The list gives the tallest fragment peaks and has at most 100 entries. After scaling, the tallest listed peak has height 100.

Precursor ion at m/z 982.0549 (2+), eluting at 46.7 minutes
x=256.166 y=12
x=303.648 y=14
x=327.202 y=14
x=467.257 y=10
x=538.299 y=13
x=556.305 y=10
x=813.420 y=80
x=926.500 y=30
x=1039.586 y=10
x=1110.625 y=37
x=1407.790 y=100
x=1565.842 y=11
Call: ALAAAGTPTVALLPAGGAVGER [90%]
Chemical formula: C86H147N25O27
Precursor error: +2.8 ppm
Intensity explained: 90%
From protein: 1-phosphofructokinase (RAM_22920, A0A9R0U9R6)
Protein's organism: Amycolatopsis mediterranei
Precursor neutral mass: 1962.095 Da
Residues whose order the peaks leave open: A1-A3, A5-T7, P8-V10, P14-R22
What each peak is: 256.166 -> b3 | 327.202 -> b4 | 538.299 -> b7-18 | 556.305 -> b7 | 813.420 -> y9 | 926.500 -> y10 | 1039.586 -> y11 | 1110.625 -> y12 | 1407.790 -> y15

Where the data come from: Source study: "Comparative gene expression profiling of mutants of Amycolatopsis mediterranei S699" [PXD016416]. The sample originates from Amycolatopsis mediterranei S699. Sample details: material: cells. Proteolysis: trypsin. The peptides were measured on Q Exactive.